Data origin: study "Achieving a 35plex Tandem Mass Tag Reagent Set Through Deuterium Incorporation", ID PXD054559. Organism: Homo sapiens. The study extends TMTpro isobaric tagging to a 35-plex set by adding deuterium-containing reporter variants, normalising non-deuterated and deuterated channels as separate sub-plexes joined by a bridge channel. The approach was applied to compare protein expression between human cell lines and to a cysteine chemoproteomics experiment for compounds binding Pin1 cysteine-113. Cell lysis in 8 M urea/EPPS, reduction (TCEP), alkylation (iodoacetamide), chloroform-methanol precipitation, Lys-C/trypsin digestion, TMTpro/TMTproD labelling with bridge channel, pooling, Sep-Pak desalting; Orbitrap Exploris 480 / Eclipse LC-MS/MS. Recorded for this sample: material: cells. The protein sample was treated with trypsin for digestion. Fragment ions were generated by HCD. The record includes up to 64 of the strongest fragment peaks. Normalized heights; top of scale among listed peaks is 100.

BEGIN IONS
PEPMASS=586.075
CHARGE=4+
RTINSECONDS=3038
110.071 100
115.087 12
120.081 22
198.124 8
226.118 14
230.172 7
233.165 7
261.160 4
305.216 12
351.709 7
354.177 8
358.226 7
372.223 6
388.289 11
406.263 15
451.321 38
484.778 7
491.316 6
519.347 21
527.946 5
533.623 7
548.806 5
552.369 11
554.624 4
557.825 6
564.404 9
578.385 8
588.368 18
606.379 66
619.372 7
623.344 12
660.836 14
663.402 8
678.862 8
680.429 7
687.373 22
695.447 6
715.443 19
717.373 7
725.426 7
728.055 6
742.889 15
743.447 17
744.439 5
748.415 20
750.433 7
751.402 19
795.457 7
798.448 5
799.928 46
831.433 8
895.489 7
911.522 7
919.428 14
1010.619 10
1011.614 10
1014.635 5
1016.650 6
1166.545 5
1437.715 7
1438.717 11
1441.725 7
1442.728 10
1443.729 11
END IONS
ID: not identified